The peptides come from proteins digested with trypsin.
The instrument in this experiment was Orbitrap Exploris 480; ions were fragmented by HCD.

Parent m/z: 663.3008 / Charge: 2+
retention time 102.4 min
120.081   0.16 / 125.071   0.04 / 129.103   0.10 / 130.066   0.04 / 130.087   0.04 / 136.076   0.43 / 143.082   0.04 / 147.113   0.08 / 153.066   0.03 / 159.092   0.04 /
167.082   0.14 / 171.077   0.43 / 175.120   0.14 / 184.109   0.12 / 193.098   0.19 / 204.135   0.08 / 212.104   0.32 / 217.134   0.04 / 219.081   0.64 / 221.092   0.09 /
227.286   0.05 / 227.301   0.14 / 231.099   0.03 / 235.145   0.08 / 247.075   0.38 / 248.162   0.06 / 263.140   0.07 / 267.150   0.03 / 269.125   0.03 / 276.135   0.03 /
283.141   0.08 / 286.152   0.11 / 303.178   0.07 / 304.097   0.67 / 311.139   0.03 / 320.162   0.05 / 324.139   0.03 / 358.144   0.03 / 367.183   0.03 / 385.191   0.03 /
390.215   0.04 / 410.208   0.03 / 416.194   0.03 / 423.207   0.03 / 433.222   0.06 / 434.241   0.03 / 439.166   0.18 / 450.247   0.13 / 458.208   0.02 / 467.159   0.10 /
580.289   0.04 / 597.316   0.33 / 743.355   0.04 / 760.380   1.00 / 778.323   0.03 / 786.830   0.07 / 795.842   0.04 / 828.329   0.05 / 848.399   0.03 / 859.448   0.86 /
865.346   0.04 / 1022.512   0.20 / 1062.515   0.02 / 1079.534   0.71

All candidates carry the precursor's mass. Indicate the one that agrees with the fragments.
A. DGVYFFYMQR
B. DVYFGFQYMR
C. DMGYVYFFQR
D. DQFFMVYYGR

DMGYVYFFQR, listed as C.

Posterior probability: 99%
Fragment annotation: 760.380 is y5+; 859.448 is y6+; 1079.534 is y8+; 304.097 is b3+; 219.081 is a2+; 136.076 is Y immonium; 247.075 is b2+; 597.316 is y4+; 1022.512 is y7+; 193.098 is internal-GY-CO; 439.166 is a4+; 120.081 is F immonium; 175.120 is y1+; 450.247 is y3+; 286.152 is y2-NH3+; 467.159 is b4+; 221.092 is internal-GY; 235.145 is internal-YV-CO; 303.178 is y2+; 263.140 is internal-YV; 433.222 is y3-NH3+; 320.162 is internal-GYV; 580.289 is y4-NH3+; 743.355 is y5-NH3+; 311.139 is internal-YF; 276.135 is internal-FQ; 410.208 is internal-VYF; 423.207 is internal-FFQ; 1062.515 is y8-NH3+; 458.208 is internal-YFF